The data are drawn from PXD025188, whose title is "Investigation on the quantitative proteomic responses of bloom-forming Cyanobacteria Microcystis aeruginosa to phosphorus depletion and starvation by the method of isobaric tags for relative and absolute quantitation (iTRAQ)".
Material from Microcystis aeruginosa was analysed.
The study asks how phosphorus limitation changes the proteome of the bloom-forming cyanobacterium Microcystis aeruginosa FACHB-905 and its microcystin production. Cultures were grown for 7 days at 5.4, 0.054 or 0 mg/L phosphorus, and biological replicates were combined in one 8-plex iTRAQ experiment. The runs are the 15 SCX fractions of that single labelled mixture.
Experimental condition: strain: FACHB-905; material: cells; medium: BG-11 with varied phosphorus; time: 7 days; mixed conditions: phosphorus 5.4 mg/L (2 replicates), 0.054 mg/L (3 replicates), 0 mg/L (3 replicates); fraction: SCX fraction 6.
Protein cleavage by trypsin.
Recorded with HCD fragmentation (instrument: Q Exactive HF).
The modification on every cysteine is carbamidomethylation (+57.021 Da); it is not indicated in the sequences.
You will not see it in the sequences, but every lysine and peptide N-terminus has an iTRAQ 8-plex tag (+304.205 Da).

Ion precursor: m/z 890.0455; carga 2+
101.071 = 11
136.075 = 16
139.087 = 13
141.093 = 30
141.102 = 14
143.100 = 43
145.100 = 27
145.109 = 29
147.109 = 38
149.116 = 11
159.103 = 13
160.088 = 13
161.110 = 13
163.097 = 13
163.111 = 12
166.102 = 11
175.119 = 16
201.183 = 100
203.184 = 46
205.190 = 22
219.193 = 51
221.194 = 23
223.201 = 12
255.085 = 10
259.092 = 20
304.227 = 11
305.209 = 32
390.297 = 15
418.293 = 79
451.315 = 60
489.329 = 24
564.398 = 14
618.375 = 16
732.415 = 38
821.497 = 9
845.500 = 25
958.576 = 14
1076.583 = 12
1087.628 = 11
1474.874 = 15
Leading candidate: LAENILEQLK
Chance of being right: 99%
PTMs: only the fixed ones
Theoretical neutral mass: 1778.0763 Da
Explained intensity: 36%
Cleavages seen: 9 of 9
Neutral mass: 1778.076 Da
Stretches of unproven order: none
Peak annotations:
- y1, 451.32
- y2, 564.40
- y4, 821.50
- b1, 418.29
- b2, 489.33
- b3, 618.38
- b4, 732.42
- b5, 845.50
- b6, 958.58
- b7, 1087.63
- a1, 390.30
- imm(Q), 101.07
- cleaved tag, 305.21